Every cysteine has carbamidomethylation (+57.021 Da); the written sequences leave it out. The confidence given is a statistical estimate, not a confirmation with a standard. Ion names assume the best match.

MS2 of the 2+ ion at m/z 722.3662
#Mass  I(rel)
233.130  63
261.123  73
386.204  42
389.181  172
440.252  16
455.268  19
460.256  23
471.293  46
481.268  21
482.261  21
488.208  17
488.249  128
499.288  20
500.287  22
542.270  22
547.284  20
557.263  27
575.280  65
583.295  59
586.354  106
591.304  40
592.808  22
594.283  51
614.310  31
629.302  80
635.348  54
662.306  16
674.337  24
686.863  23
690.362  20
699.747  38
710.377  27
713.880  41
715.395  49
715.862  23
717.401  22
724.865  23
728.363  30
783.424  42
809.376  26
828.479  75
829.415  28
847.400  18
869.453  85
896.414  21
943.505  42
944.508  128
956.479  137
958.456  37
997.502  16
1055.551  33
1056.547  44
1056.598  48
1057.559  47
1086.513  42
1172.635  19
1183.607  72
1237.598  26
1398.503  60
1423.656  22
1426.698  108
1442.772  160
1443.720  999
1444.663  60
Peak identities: 635.348 -> y5 | 869.453 -> y7 +SF | 956.479 -> y8 +S | 1055.551 -> y9 +V | 1183.607 -> y10 +Q | 261.123 -> b2 +PY | 389.181 -> b3 +Q | 488.249 -> b4 +V | 575.280 -> b5 +S | 662.306 -> b6 +S | 809.376 -> b7 +F | 896.414 -> b8 +S | 583.295 -> y10-18^2 | 233.130 -> a2 | 460.256 -> a4 | 547.284 -> a5 | 1443.720 -> precursor
Candidate: PYQVSSFSYLPR - 99%
Modifications: none | Molecular formula: C68H98N16O19 | Mass error: -1.1 ppm | Protein: alpha-L-fucosidase (Amuc_0392, B2UNB9) | Stretches of unproven order: P1-Y2, Y9-R12

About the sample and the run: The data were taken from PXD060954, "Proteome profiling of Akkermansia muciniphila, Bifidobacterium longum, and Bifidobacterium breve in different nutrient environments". Origin (species): Akkermansia muciniphila ATCC BAA-835. Conditions of this sample: strain: ATCC BAA-835; treatment: monoculture; medium: BHI base medium; material: cell pellet; time: 24 h. Digestion: trypsin. Run on timsTOF Pro.